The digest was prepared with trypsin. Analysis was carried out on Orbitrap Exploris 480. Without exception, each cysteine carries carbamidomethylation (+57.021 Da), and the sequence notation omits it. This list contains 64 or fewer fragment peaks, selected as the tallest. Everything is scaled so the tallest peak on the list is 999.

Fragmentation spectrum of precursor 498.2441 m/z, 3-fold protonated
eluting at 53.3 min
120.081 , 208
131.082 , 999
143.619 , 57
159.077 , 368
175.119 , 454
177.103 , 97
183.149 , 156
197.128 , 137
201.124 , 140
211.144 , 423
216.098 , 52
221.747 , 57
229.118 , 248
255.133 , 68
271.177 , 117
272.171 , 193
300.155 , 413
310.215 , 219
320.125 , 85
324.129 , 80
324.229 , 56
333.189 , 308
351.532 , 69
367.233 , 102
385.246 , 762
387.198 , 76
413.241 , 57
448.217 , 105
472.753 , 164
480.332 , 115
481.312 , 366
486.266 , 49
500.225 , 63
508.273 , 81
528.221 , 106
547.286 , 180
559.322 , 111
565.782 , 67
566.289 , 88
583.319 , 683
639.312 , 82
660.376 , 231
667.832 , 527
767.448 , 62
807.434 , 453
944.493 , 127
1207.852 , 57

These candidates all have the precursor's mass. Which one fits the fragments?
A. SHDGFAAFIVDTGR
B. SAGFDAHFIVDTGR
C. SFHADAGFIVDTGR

The peptide is SAGFDAHFIVDTGR (B). Matching the b and y ions to the spectrum gives 6 for A, 14 for B and 6 for C.

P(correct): 0.99
Interpreted peaks: 120.081: immonium F | 131.082: a2+ | 159.077: b2+ | 175.119: y1+ | 216.098: b3+ | 320.125: GFD internal | 324.129: DAH internal | 333.189: y3+ | 448.217: y4+ | 472.753: y8++ | 508.273: y9++ | 547.286: y5+ | 565.782: y10++ | 639.312: y11++ | 660.376: y6+ | 667.832: y12++ | 807.434: y7+ | 944.493: y8+